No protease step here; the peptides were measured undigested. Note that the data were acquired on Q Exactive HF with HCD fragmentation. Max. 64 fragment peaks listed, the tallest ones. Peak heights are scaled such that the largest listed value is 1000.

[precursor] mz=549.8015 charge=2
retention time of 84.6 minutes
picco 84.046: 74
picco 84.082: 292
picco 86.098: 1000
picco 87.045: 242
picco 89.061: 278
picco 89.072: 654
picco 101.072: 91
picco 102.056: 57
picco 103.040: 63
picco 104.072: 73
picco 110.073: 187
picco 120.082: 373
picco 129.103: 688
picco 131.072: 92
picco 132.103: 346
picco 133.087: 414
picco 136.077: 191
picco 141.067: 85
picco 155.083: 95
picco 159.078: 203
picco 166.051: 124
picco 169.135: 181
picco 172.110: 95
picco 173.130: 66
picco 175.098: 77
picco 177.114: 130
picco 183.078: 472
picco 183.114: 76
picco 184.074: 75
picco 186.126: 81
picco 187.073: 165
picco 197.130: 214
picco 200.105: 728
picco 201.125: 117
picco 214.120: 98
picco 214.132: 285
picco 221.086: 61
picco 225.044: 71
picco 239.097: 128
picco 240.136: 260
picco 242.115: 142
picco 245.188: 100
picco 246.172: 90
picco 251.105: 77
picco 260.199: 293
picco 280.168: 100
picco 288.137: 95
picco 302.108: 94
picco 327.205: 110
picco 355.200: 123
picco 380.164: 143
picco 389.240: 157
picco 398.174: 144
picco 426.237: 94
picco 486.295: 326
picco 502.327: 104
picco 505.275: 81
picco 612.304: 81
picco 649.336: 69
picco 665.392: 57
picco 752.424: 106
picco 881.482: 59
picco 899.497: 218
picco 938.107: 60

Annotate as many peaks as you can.
ion	m/z
Imm-L/I	86.10
b2	200.11
b2-17	183.08
Imm-F	120.08
y1	132.10
y2	260.20
Imm-K-17	84.08
y7	899.50
Imm-Y	136.08
y3	389.24
internal-FSY	398.17
internal-FSY-18	380.16
y6	752.42
y4	502.33
a2	172.11
Imm-Q	101.07
y8-18^2+	505.28
Imm-E-18	84.05
y7-18	881.48
Imm-E	102.06
y5	665.39

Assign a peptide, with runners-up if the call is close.
* AQFSYLEKL, almost certain, 99%

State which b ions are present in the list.
b2.

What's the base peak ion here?
The ion observed at m/z 86.098 is Imm-L/I. It represents the immonium ion of leucine or isoleucine.

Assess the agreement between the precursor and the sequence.
The calculated m/z equals 549.7951; accordingly, the error equals +11.6 ppm.

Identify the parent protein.
Phospholipid-transporting ATPase IB (ATP8A2, Q9NTI2), residues 855 to 863.